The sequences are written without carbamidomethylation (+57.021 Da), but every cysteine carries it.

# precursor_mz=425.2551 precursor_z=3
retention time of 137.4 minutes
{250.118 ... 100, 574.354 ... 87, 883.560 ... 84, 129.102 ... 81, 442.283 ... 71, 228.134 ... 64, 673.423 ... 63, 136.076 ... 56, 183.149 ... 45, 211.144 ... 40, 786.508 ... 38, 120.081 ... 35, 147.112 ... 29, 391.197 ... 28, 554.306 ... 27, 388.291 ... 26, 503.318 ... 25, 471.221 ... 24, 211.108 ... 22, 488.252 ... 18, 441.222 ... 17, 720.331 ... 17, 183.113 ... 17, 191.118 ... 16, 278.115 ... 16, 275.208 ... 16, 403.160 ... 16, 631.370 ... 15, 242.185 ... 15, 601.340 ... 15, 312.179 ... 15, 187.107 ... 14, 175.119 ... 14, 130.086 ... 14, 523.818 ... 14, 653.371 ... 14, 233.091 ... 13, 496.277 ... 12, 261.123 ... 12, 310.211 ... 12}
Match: INYPLVADLKK 0.99
Chemical formula: C60H100N14O16 | Theoretical neutral mass: 1272.7442 Da | Explained intensity: 82% | Backbone bonds with an ion: 9 of 10 | Observed mass: 1272.743 Da | Specificity: one end was not made by the enzyme | Order not shown by the fragments: I1-N2
Matched peaks:
{250.118 ... 100 NY-CO internal, 574.354 ... 87 y5, 883.560 ... 84 y8, 129.102 ... 81 y1-H2O, 442.283 ... 71 y8^2+, 228.134 ... 64 b2, 673.423 ... 63 y6, 136.076 ... 56 imm(Y), 183.149 ... 45 PL-CO internal, 211.144 ... 40 PL internal, 786.508 ... 38 y7, 120.081 ... 35 none, 147.112 ... 29 y1, 391.197 ... 28 b3, 554.306 ... 27 none, 388.291 ... 26 y3, 503.318 ... 25 y4, 471.221 ... 24 b4-NH3, 211.108 ... 22 b2-NH3, 488.252 ... 18 b4, 441.222 ... 17 none, 720.331 ... 17 none, 183.113 ... 17 none, 191.118 ... 16 none, 278.115 ... 16 NY internal, 275.208 ... 16 y2, 403.160 ... 16 none, 631.370 ... 15 none, 242.185 ... 15 LK internal, 601.340 ... 15 b5, 312.179 ... 15 none, 187.107 ... 14 none, 175.119 ... 14 none, 130.086 ... 14 y1-NH3, 523.818 ... 14 y9^2+, 653.371 ... 14 none, 233.091 ... 13 none, 496.277 ... 12 PLVAD internal, 261.123 ... 12 YP internal, 310.211 ... 12 PLV internal}

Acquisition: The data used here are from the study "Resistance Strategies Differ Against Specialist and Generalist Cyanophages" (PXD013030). Recorded for this sample: organism: Synechococcus; treatment: cyanophage infection. The proteins underwent trypsin digestion. For these measurements the instrument was Q Exactive and fragmentation was done by HCD.